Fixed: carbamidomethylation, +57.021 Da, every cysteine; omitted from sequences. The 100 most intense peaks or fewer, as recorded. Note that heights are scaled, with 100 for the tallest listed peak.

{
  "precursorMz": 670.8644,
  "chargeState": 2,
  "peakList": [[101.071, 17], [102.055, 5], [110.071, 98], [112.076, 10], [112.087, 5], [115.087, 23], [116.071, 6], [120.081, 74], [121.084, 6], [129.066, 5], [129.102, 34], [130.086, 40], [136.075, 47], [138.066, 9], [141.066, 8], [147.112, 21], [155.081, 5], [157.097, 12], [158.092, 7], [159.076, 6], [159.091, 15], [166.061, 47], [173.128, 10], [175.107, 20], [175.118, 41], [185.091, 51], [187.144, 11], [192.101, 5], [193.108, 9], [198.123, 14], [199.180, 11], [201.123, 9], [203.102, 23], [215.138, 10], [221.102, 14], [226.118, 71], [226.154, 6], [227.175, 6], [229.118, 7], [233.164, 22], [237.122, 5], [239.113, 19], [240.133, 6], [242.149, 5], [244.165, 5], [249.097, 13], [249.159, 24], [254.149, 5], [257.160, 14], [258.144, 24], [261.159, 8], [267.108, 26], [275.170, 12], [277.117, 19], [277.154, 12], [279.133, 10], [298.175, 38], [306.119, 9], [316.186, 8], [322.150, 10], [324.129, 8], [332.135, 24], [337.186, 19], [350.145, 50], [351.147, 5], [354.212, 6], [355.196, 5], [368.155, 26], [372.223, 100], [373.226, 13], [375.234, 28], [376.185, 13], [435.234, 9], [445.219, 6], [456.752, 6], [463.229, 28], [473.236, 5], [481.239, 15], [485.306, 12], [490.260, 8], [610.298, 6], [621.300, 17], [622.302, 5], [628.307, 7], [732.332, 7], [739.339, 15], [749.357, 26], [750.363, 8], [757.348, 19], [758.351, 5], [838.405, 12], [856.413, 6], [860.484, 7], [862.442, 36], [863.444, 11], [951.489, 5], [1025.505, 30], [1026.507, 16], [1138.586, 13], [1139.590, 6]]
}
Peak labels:
- 372.22: y3
- 110.07: immonium H
- 120.08: immonium F
- 226.12: int PQ
- 185.09: int TT-H2O
- 350.15: b3-H2O
- 166.06: b1
- 130.09: y1-NH3
- 298.18: int TTI-H2O
- 129.10: y1-H2O
- 463.23: b4-H2O
- 267.11: b2
- 368.16: b3
- 258.14: y2-NH3
- 203.10: int TT
- 233.16: int IF-CO
- 147.11: y1
- 175.11: int TT-CO
- 277.12: int FE
- 239.11: a2
- 757.35: b6
- 101.07: immonium Q
- 739.34: b6-H2O
- 481.24: b4
- 257.16: y2-H2O
- 198.12: int PQ-CO
- 249.10: b2-H2O
- 373.23: y3 M+1
- 376.19: int FEV
- 485.31: y4
- 838.41: b7-H2O
- 275.17: y2
- 187.14: int TI-CO
- 215.14: int TI
- 201.12: int EV-CO
- 138.07: a1
- 261.16: int IF
- 316.19: int TTI
- 628.31: b5
- 860.48: y7
- 229.12: int EV
- 354.21: y3-H2O
- 856.41: b7
- 121.08: immonium F M+1
- 610.30: b5-H2O
- 355.20: y3-NH3
- 951.49: b8-H2O
- 102.06: immonium E
- 758.35: b6 M+1
- 351.15: b3-H2O M+1
Candidate: (fo)-HTTIFEVLPQK - 90%
Modifications: formylation on the N-terminus
Precursor error: +0.5 ppm
Observed mass: 1339.714 Da

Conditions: The sample originates from Rattus norvegicus. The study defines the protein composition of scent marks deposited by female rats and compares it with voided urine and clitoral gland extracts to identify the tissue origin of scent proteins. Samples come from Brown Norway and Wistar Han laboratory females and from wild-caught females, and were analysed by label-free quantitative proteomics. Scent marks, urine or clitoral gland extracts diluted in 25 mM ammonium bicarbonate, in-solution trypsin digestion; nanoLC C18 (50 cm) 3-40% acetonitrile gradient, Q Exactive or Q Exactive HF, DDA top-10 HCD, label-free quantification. Conditions of this sample: method: nanoLC-MS/MS, data-dependent acquisition, label-free. The peptides result from digestion with trypsin.